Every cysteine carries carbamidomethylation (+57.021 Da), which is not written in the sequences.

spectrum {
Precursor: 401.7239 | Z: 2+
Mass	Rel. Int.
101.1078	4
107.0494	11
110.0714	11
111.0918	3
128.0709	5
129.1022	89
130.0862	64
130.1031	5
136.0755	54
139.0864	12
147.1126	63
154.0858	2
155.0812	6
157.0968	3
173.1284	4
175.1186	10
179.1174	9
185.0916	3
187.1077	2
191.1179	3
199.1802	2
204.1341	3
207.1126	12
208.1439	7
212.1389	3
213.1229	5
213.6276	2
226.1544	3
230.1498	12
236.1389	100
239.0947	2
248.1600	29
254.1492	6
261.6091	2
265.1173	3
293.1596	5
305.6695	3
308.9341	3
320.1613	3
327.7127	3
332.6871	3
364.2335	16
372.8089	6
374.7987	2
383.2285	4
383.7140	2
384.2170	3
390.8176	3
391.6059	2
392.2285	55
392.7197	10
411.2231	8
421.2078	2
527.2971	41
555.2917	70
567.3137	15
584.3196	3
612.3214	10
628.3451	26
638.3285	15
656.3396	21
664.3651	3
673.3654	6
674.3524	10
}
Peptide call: QIAQNTK
How sure: 45%
Measured neutral mass: 801.433 Da
Fragment assignments:
101.11: Imm-K
129.10: y1-H2O
130.09: y1-NH3
147.11: y1
230.15: y2-H2O
248.16: y2
392.72: p-H2O++
527.30: a5
555.29: b5
628.35: a6
638.33: b6-H2O
656.34: b6

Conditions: Sampled organism(s): Mus musculus. Digestion: trypsin. For these measurements the instrument was Q Exactive.